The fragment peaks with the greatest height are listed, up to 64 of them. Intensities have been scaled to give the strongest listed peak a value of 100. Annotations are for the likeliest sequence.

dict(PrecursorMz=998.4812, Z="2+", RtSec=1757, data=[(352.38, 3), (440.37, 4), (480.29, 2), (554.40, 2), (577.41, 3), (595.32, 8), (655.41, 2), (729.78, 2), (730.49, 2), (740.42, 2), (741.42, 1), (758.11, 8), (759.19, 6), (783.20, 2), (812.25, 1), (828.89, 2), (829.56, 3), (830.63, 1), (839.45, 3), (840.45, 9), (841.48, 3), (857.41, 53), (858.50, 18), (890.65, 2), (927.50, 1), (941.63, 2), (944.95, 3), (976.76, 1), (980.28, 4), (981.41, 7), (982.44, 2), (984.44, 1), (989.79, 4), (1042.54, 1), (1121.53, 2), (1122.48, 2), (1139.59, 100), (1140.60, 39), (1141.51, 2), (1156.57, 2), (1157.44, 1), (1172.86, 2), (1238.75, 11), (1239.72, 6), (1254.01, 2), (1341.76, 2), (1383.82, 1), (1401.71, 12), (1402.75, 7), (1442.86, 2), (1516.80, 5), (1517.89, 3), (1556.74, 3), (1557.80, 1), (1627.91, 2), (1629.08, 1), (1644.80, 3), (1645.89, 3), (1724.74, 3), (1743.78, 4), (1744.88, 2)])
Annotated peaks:
m/z 440.37: y(4)
m/z 554.40: y(5)
m/z 655.41: y(6)
m/z 1139.59: y(11)
m/z 1238.75: y(12)
m/z 1401.71: y(13)
m/z 1516.80: y(14)
m/z 1644.80: y(15)
m/z 1743.78: y(16)
m/z 352.38: b(3)
m/z 480.29: b(4)
m/z 595.32: b(5)
m/z 758.11: b(6)
m/z 857.41: b(7)
m/z 1156.57: b(10)
m/z 1442.86: b(13)
m/z 1556.74: b(14)
m/z 1724.74: b(16)
m/z 1121.53: y(11)-H2O
m/z 577.41: b(5)-H2O
m/z 839.45: b(7)-H2O
m/z 829.56: a(7)
m/z 840.45: y(8) or b(7)-NH3
m/z 858.50: b(7) iso1
m/z 1140.60: y(11) iso1
m/z 1157.44: b(10) iso1
m/z 1239.72: y(12) iso1
m/z 1402.75: y(13) iso1
m/z 1517.89: y(14) iso1
m/z 1557.80: b(14) iso1
m/z 1645.89: y(15) iso1
m/z 1744.88: y(16) iso1
Potential peptides: {"HDVQDYVPTTGQTNPAPR": "99%"}
Monoisotopic mass: 1994.9446 Da
Precursor error: +1.6 ppm
Share of listed intensity explained: 84%
Measured neutral mass: 1994.948 Da
Residues whose order the peaks leave open: H1-D2, P8-T10, G11-Q12, P15-A16, P17-R18

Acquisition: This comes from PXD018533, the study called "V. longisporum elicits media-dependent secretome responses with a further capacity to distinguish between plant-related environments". The sample was sourced from Verticillium longisporum. Proteins were digested with trypsin. Peptides were fragmented with CID and the spectra were recorded on LTQ Orbitrap Velos. Fragments were measured at unit resolution, so match them within 0.5 m/z.